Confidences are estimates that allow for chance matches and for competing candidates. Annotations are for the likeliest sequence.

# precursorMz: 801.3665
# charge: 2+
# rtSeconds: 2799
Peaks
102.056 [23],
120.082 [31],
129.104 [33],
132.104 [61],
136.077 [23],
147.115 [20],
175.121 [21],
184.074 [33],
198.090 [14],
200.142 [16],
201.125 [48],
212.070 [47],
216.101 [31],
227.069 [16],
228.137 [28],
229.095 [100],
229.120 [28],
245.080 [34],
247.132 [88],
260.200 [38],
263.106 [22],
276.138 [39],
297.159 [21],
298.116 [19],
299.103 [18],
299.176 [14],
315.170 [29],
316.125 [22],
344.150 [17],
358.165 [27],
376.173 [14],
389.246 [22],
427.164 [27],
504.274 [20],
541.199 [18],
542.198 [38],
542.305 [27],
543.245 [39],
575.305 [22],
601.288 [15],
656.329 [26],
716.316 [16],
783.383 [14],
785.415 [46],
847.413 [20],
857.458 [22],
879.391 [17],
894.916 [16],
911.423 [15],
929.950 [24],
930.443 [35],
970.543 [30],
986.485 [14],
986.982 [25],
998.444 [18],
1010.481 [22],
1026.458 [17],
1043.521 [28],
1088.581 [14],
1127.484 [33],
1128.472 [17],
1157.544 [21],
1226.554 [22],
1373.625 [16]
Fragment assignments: 132.104 y1, 247.132 y2, 376.173 y3, 847.413 y7, 1010.481 y8, 1157.544 y9, 1373.625 y11, 229.095 b2, 316.125 b3, 998.444 b8, 1127.484 b9, 1226.554 b10, 229.120 y2-H2O, 358.165 y3-H2O, 212.070 b2-NH3, 298.116 b3-H2O, 299.103 b3-NH3, 427.164 b4-H2O, 344.150 int. DEV, 102.056 imm. E, 120.082 imm. F, 136.077 imm. Y
Best match: NNSEFYKDEVEDI
Assignment confidence: confident
Modifications: none; Formula: C69H100N16O28; Precursor error: +18.2 ppm; Bonds covered: 10 of 12; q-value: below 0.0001; Precursor neutral mass: 1600.718 Da; Stretches of unproven order: K7-D8

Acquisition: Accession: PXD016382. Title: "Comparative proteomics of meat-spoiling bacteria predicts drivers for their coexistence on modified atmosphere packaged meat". Conditions of this sample: material: bacterial cells; medium: meat simulation medium; time: exponential growth phase. Proteins were subjected to digestion with trypsin. Setup: Q Exactive HF-X, HCD.